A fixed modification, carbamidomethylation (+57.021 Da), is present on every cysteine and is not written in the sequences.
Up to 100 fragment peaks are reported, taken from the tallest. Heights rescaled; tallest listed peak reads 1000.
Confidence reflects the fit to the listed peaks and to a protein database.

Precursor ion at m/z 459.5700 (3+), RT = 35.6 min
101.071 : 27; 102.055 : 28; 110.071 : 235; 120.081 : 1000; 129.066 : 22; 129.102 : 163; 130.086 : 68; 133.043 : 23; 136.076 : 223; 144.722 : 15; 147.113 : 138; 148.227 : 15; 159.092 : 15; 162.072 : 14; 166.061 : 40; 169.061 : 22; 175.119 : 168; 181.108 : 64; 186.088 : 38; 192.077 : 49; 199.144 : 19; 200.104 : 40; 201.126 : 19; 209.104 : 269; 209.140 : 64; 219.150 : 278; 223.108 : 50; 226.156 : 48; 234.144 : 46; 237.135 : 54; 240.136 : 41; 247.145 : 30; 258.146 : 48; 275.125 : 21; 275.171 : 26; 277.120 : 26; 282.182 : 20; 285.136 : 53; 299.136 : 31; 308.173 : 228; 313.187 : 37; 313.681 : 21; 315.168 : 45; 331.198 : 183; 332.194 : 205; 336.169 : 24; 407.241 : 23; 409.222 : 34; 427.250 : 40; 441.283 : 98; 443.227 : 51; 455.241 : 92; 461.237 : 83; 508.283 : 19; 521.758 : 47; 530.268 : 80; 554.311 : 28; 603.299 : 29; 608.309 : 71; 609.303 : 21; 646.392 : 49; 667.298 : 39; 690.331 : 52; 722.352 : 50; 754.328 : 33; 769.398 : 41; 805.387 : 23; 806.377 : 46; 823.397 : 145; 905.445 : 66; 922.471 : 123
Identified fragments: 147.11 y1 +K; 275.17 y2 +Q; 332.19 y3 +G; 461.24 y4 +E; 608.31 y5 +F; 722.35 y6 +N; 823.40 y7 +T; 922.47 y8 +V; 530.27 y9++ +H; 247.15 b2 +FV; 455.24 b4 +AH; 554.31 b5 +V; 769.40 b7 +TN; 129.10 y1-H2O; 130.09 y1-NH3; 258.15 y2-NH3; 315.17 y3-NH3; 443.23 y4-H2O; 805.39 y7-H2O; 806.38 y7-NH3; 905.45 y8-NH3; 521.76 y9-NH3++; 219.15 a2; 427.25 a4; 181.11 internal-AH-CO; 186.09 internal-GQ; 201.13 internal-VT; 209.10 internal-AH; 209.14 internal-HV-CO; 237.14 internal-HV; 277.12 internal-FE; 308.17 internal-VAH; 407.24 internal-VAHV; 409.22 internal-AHVT; 101.07 Q immonium; 102.06 E immonium; 110.07 H immonium; 120.08 F immonium
Ranked matches: {"FVAHVTNFEGQK": "99%"}
PTMs: none | Calculated monoisotopic mass: 1375.6884 Da | Cleavages seen: 10 of 11 | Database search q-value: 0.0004 | Neutral mass: 1375.688 Da | Residues whose order the peaks leave open: F1-V2

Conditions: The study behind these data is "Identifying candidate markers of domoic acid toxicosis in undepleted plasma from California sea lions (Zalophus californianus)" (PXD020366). The sample material stems from Zalophus californianus. Re-analysis of undepleted plasma from California sea lions with or without chronic domoic acid toxicosis, to find candidate protein markers of the disease. 31 plasma samples (14 with toxicosis, 17 without) were analysed in randomized order by label-free shotgun proteomics, with a pooled sample as technical replicate. The sample: material: plasma, undepleted. Cleaved with trypsin. Acquisition was done on Orbitrap Fusion Lumos.